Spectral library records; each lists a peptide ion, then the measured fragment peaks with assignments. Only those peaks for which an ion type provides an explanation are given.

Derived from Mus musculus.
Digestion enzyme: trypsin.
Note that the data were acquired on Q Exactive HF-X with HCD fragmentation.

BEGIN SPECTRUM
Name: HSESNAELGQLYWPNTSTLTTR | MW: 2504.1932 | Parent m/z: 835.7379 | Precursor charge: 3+
MZ | intensity | Ion
990.521 | 999 | y9
1053.458 | 264 | b10
1176.601 | 263 | y10
755.294 | 247 | b7
1329.610 | 197 | b12
1166.544 | 186 | b11
1339.665 | 165 | y11
868.378 | 124 | b8
495.764 | 107 | y9²⁺
583.775 | 100 | b11²⁺
893.466 | 96 | y8
434.693 | 83 | b8²⁺
299.172 | 75 | int(LGQ)
678.377 | 69 | y6
779.425 | 69 | y7
186.087 | 68 | int(NA)
626.251 | 64 | b6
973.494 | 61 | y9-NH3
588.806 | 60 | y10²⁺
925.403 | 57 | b9
1515.693 | 57 | b13
212.103 | 55 | int(PN)
175.119 | 51 | y1
463.202 | 50 | b9²⁺
758.345 | 49 | b13²⁺
313.150 | 44 | int(PNT)
527.232 | 37 | b10²⁺
591.350 | 36 | y5
378.152 | 34 | b7²⁺
377.215 | 33 | y3
322.153 | 31 | int(YW-CO)
1452.756 | 30 | y12
225.098 | 28 | b2
242.150 | 24 | int(QL)
350.150 | 23 | int(YW)
END SPECTRUM
Reliability: 0.99

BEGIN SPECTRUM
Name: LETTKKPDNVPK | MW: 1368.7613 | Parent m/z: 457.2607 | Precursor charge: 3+
MZ | intensity | Ion
129.102 | 999 | y1-H2O
244.166 | 564 | y2
215.139 | 526 | a2
564.325 | 272 | y10²⁺
147.113 | 254 | y1
243.134 | 250 | b2
669.356 | 245 | y6
628.846 | 142 | y11²⁺
343.236 | 44 | y3
925.540 | 34 | y8
END SPECTRUM
Reliability: 0.99